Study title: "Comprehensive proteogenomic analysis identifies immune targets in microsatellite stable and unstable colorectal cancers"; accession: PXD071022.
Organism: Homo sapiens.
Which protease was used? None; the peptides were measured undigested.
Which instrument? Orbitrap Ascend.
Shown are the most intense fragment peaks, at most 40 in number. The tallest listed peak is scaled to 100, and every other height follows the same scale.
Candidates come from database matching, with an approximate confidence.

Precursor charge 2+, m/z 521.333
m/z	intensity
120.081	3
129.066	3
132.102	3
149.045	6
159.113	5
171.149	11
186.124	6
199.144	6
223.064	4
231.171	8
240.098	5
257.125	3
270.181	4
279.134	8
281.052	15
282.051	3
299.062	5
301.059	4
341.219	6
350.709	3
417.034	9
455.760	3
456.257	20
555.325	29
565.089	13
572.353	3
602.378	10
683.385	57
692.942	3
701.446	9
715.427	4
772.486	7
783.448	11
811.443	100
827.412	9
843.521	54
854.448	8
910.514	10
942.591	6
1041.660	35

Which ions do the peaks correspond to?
{"602.378": "y4", "701.446": "y5 +V", "772.486": "y6 +A", "843.521": "y7 +A", "942.591": "y8 +V", "199.144": "b2 +VV", "270.181": "b3 +A", "341.219": "b4 +A", "171.149": "a2", "1041.660": "precursor"}

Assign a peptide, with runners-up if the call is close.
VVAAVIWRK (almost certain)

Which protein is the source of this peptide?
HLA class I histocompatibility antigen, alpha chain E (HLA-E, P13747), residues 323 to 331.

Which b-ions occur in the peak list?
b2, b3 and b4.

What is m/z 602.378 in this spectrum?
m/z 602.378 is assigned as y4, that is, the last 4 residues (IWRK), charge 1+.